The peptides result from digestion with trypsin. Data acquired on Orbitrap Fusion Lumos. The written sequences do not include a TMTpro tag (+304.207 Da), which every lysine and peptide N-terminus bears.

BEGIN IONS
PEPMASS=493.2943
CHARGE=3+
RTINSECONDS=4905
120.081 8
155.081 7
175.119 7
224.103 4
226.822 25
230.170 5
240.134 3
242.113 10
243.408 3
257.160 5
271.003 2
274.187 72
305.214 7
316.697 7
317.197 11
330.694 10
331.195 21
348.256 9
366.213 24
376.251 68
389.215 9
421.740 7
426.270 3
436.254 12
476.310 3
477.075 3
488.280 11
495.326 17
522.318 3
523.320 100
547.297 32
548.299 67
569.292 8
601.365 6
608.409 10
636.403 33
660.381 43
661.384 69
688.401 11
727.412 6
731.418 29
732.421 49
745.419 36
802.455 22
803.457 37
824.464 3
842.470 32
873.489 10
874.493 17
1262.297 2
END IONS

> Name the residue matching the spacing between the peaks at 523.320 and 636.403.
Gap of 113.083 observed, consistent with residue mass 113.084 for leucine or isoleucine (L/I).

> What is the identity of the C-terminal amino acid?
R = arginine.

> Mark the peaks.
ion	m/z
b(2)	523.320
y(2)	274.187
b(1)	376.251
y(7)	745.419
b(3)	636.403
y(8)	842.470
a(2)	495.326
y(6)	688.401
y(4)	488.280
PGS internal	242.113
a(3)	608.409
a(1)	348.256
y(3)	389.215
PGSLVD internal	569.292
immonium F	120.081
y(1)	175.119
y(8)^2	421.740
whole tag	305.214
PG internal	155.081
y(5)	601.365
y(7)-18	727.412
y(2)-17	257.160
PGS-18 internal	224.103
y(8)-18	824.464

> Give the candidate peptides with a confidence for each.
AFLPGSLVDVR [high]

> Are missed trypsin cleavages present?
The peptide contains none.

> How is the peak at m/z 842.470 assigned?
m/z 842.470 is assigned as y(8), that is, the last 8 residues (PGSLVDVR), charge 1+.

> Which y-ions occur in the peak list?
y1, y2, y3, y4, y5, y6, y7 and y8.